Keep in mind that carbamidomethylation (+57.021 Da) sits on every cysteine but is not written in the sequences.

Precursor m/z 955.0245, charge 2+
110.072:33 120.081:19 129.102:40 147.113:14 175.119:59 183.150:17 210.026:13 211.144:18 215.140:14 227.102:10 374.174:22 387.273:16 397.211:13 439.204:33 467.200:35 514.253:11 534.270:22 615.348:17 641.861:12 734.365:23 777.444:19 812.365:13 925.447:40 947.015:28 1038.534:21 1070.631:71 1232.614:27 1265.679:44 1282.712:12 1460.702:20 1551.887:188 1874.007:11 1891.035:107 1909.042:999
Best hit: EIDIGVPDEVGRLEVLR
Estimated confidence: 90%
Not ruled out: none
Formula: C83H141N23O28
Calculated monoisotopic mass: 1908.0316 Da
Bonds covered: 5 of 16
Neutral mass: 1908.034 Da
Order not fixed by the main ion series: E1-D3, I4-V6, P7-D8, E9-E14, V15-L16
Peak assignments:
175.119  y1
387.273  y3
1070.631  y9
1282.712  y11
641.861  y11²⁺
1551.887  y14
1265.679  y11-NH3
215.140  a2
1909.042  precursor

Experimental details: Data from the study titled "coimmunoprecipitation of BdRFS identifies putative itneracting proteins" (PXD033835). The sample was sourced from Brachypodium distachyon. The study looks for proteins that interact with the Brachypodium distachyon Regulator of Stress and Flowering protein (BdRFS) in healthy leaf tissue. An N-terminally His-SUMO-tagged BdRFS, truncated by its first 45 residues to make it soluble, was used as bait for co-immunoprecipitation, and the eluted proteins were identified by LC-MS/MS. The enzyme used for digestion was trypsin. Instrument = Q Exactive HF. Multiply charged fragments may be listed at their singly charged m/z, since the data were charge-deconvoluted.